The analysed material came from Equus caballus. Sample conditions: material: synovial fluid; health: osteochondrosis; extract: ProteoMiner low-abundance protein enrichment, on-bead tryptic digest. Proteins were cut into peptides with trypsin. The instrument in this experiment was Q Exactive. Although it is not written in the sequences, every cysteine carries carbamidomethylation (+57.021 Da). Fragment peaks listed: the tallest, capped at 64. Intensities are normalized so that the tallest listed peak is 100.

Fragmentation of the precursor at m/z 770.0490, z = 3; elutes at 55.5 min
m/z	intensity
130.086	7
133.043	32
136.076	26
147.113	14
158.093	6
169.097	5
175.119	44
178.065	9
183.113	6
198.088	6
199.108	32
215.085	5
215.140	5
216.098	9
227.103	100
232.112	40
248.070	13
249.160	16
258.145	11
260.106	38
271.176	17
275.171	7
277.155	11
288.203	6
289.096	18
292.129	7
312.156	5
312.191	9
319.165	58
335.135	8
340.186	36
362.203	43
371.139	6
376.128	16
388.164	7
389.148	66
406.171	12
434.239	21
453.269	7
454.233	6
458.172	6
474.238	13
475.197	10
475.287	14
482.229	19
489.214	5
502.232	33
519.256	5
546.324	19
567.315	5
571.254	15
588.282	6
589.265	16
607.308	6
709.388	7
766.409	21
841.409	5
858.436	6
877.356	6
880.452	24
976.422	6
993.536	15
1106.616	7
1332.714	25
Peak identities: 147.113 = y1, 275.171 = y2, 362.203 = y3, 475.287 = y4, 546.324 = y5, 709.388 = y6, 766.409 = y7, 880.452 = y8, 993.536 = y9, 1106.616 = y10, 1332.714 = y12, 260.106 = b2, 389.148 = b3, 502.232 = b4, 589.265 = b5, 877.356 = b7, 976.422 = b8, 130.086 = y1-NH3, 258.145 = y2-NH3, 371.139 = b3-H2O, 571.254 = b5-H2O, 133.043 = a1, 232.112 = a2, 474.238 = a4, 198.088 = int SQ-H2O, 199.108 = int PE-CO, 216.098 = int SQ, 227.103 = int PE, 248.070 = int SC, 289.096 = int CQ, 292.129 = int GYA, 335.135 = int NGY, 340.186 = int PEI, 376.128 = int SCQ, 388.164 = int CQV, 406.171 = int NGYA, 453.269 = int PEIL, 475.197 = int SCQV, 489.214 = int ISCQ, 567.315 = int PEILN, 136.076 = Y immonium
ID: CVEISCQVPEILNGYAISQK
Probability correct: 99%
Other possibilities: nothing close
Theoretical neutral mass: 2307.1239 Da
Precursor mass error: +0.5 ppm
Intensity explained: 74%
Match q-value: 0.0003
From protein: Complement factor H (CFH, F7E3H8)
Residues: 213-232
Neutral mass: 2307.125 Da